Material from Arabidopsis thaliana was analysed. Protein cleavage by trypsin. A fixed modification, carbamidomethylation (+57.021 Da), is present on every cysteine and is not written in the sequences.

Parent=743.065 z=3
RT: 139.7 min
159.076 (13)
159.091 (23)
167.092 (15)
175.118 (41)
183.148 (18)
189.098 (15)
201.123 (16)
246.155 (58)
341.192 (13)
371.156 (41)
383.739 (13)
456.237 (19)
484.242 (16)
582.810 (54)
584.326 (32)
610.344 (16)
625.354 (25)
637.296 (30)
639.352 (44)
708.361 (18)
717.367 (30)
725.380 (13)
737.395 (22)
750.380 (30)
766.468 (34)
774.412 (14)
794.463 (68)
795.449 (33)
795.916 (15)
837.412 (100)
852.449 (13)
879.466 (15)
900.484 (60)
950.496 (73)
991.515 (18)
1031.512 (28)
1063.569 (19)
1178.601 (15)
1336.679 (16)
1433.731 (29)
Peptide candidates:
- RGQK(glut)PLPGTDIISLFEDAR (40%)
Neutral mass: 2226.173 Da
Ion assignments: int GT at 159.08, y1+ at 175.12, int IS at 201.12, y2+ at 246.16, b5++ at 341.19, int PGTD at 371.16, int PGTDI at 484.24, b10++ at 582.81, b4+ at 584.33, y5+ at 637.30, b11++ at 639.35, y13-H2O++ at 708.36, y13++ at 717.37, parent-NH3+++ at 737.40, y6+ at 750.38, b6+ at 794.46, y7+ at 837.41, y8+ at 950.50, b17++ at 991.52, y9+ at 1063.57, y10+ at 1178.60, y12+ at 1336.68, y13+ at 1433.73